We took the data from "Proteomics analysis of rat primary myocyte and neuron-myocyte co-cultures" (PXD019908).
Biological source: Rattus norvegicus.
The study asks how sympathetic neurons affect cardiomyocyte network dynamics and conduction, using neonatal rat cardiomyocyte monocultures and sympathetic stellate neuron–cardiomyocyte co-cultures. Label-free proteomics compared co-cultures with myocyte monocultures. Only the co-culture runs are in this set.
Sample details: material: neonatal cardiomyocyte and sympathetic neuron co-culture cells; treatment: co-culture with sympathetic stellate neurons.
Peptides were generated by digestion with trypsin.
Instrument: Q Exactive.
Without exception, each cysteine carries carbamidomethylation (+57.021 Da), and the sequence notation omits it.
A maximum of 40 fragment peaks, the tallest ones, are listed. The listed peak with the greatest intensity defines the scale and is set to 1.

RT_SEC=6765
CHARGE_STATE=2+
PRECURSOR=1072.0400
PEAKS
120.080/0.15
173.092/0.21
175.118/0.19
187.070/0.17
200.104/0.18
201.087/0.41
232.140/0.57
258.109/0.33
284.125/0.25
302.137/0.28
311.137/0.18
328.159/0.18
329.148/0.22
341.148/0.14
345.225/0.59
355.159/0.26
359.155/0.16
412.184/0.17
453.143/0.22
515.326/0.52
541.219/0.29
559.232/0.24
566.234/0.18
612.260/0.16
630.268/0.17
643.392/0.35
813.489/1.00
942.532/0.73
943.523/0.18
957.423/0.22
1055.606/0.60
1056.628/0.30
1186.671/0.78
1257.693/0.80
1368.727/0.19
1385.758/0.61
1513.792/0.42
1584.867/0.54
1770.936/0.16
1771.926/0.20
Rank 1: AETAGEAQQAMLEGLQGILGR
P(correct): 99%
Modified residues: none
Molecular formula: C89H151N27O32S
Precursor mass error: -4.0 ppm
Matched intensity: 88%
Bonds covered: 16 of 20
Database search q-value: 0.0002
Observed mass: 2142.065 Da
Residues whose order the peaks leave open: A1-E2, G5-E6, G14-L15, G17-I18
Interpreted peaks: a2 (173.09) | y1 (175.12) | internal GE (187.07) | internal AQ (200.10) | b2 (201.09) | y2 (232.14) | internal AGE (258.11) | b3-18 (284.13) | b3 (302.14) | internal AQQ (328.16) | y3 (345.23) | b4-18 (355.16) | internal ETAG (359.16) | b5-18 (412.18) | y5 (515.33) | b6-18 (541.22) | b6 (559.23) | b7-18 (612.26) | b7 (630.27) | y6 (643.39) | y8 (813.49) | y9 (942.53) | b10 (957.42) | y10 (1055.61) | y11 (1186.67) | y12 (1257.69) | y13-17 (1368.73) | y13 (1385.76) | y14 (1513.79) | y15 (1584.87) | y17 (1770.94) | y17 iso1 (1771.93)